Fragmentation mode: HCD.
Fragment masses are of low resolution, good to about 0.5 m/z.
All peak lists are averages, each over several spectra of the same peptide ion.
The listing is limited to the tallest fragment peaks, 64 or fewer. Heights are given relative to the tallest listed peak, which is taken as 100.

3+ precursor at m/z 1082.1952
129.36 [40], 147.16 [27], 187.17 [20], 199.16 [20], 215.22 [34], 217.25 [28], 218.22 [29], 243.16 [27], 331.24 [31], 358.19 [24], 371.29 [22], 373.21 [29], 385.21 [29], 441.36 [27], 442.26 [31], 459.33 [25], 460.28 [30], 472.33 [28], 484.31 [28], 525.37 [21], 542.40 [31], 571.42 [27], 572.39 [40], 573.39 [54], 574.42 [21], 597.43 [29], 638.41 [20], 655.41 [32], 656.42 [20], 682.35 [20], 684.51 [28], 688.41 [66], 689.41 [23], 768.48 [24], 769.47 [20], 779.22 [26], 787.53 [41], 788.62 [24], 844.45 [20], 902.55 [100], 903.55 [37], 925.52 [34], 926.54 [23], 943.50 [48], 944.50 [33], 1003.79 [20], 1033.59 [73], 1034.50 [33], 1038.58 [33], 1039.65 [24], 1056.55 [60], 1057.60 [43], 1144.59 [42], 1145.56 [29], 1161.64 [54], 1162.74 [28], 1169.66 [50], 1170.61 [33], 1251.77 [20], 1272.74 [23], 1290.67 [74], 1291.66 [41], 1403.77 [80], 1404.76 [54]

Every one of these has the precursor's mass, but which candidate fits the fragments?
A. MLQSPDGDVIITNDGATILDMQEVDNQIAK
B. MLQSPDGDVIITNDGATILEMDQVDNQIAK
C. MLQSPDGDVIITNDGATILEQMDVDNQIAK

Option C. Matches (b and y ions) = 16 for A, 17 for B and 19 for C.

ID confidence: near certain
Fragment ions:
m/z 147.16: y1
m/z 218.22: y2
m/z 331.24: y3
m/z 459.33: y4
m/z 573.39: y5
m/z 688.41: y6
m/z 787.53: y7
m/z 902.55: y8
m/z 1033.59: y9
m/z 1161.64: y10
m/z 1290.67: y11
m/z 1403.77: y12
m/z 373.21: b3
m/z 187.17: b3^2
m/z 460.28: b4
m/z 844.45: b8
m/z 943.50: b9
m/z 472.33: b9^2
m/z 1056.55: b10
m/z 1169.66: b11
m/z 779.22: b15^2
m/z 441.36: y4-H2O
m/z 1144.59: y10-NH3
m/z 1272.74: y11-H2O
m/z 442.26: b4-H2O
m/z 925.52: b9-H2O
m/z 217.25: a2
m/z 1038.58: y19^2 or b10-H2O
m/z 574.42: y5 isotope
m/z 689.41: y6 isotope
m/z 788.62: y7 isotope
m/z 903.55: y8 isotope
m/z 926.54: b9-H2O isotope
m/z 944.50: b9 isotope
m/z 1034.50: y9 isotope
m/z 1057.60: b10 isotope
m/z 1145.56: y10-NH3 isotope
m/z 1162.74: y10 isotope
m/z 1170.61: b11 isotope
m/z 1291.66: y11 isotope
m/z 1404.76: y12 isotope